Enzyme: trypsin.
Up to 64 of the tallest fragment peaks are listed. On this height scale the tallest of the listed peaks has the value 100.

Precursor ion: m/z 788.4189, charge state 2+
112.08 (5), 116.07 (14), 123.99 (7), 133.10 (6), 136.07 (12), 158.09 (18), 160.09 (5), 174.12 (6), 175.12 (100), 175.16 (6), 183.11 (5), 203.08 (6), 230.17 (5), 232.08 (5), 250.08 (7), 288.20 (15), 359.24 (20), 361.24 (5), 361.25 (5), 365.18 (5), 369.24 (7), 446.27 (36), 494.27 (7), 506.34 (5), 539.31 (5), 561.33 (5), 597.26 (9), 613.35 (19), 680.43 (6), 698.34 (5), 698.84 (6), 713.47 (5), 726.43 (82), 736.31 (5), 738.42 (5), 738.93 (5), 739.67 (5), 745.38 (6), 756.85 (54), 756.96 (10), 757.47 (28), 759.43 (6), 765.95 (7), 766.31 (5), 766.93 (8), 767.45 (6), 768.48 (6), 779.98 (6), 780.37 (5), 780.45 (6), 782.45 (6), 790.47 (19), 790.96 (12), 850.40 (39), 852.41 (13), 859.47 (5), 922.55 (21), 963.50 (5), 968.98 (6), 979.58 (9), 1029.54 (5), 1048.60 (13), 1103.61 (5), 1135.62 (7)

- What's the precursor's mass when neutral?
  Take the m/z, subtract 1.00728, multiply what remains by 2, and you get 1574.823 Da.

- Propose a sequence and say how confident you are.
  (+229.16)-TPANLPVGC(+47.98)SALR, strong

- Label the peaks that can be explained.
  175.12 [y1] | 288.20 [y2] | 359.24 [y3] | 446.27 [y4] | 597.26 [y5] | 850.40 [y8] | 963.50 [y9] | 613.35 [b4] | 726.43 [b5] | 922.55 [b7] | 979.58 [b8] | 158.09 [y1-NH3] | 230.17 [tag ion]

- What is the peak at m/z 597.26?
  mz=597.26; ion=y5; description=the last 5 residues (CSALR), charge 1+

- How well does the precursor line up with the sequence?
  The computed m/z is 788.4217; the error is therefore -3.6 ppm.

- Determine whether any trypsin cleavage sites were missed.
  There are none.

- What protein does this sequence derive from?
  Uncharacterized protein (HaLaN_01035, A0A699YF05, Haematococcus lacustris), residues 405 to 417 (other genes whose proteins hold it: 1).